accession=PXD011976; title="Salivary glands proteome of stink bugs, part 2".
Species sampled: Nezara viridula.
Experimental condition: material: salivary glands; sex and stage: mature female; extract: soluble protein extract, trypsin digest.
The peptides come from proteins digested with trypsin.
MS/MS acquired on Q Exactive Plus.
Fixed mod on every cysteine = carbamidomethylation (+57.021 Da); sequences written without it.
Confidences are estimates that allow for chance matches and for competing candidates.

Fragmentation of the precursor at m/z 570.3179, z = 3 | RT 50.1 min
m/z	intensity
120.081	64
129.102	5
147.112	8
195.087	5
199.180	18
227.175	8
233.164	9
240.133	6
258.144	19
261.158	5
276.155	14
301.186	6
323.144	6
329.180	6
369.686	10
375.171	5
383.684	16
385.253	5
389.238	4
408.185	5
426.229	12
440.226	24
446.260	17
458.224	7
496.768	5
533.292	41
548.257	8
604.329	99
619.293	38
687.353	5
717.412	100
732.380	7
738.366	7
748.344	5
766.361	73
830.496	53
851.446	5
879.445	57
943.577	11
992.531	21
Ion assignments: 147.112 y1 | 276.155 y2 | 389.238 y3 | 446.260 y4 | 533.292 y5 | 604.329 y6 | 717.412 y7 | 830.496 y8 | 943.577 y9 | 195.087 b2 | 323.144 b3 | 548.257 b6 | 619.293 b7 | 766.361 b8 | 383.684 b8^2+ | 879.445 b9 | 440.226 b9^2+ | 992.531 b10 | 496.768 b10^2+ | 129.102 y1-18 | 258.144 y2-18 | 748.344 b8-18 | 375.171 b8-17^2+ | 738.366 a8 | 851.446 a9 | 199.180 internal LI-28 | 227.175 internal LI | 233.164 internal FL-28 | 240.133 internal PAA | 261.158 internal FL | 329.180 internal LASG | 120.081 Imm-F
Putative IDs:
1) GHQGPAAFLILASGLEK - 0.99
Modified residues: none; Intensity explained: 93%; Cleavages seen: 13 of 16; Protein's organism: Nezara viridula; Observed mass: 1707.932 Da